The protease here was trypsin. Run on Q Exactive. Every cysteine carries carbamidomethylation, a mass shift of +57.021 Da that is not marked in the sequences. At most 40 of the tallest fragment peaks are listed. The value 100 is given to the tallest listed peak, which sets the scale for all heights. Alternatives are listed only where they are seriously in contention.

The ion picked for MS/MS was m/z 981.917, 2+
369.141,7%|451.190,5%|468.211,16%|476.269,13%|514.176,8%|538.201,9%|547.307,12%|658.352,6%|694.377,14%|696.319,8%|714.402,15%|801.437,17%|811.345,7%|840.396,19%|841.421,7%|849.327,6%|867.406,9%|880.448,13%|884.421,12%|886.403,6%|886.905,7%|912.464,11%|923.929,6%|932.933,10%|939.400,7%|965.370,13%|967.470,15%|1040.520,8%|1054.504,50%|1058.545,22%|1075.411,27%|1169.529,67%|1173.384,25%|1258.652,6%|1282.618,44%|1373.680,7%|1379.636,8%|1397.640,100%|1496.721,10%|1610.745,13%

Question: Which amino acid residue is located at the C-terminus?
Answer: Lysine (K)

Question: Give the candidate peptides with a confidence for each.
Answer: ANS(ph)GGVDLDSSGEFASIEK - firm

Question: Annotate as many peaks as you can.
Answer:
ion	m/z
y4+	476.269
y5+ +A	547.307
y6+ +F	694.377
y8+ +GE	880.448
y9+ +S	967.470
y10+ +S	1054.504
y11+ +D	1169.529
y12+ +L	1282.618
y13+ +D	1397.640
y14+ +V	1496.721
y16+ +GG	1610.745
y13-H2O+	1379.636
y17-H3PO4++	840.396
parent-H3PO4++	932.933

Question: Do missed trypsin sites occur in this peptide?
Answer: No.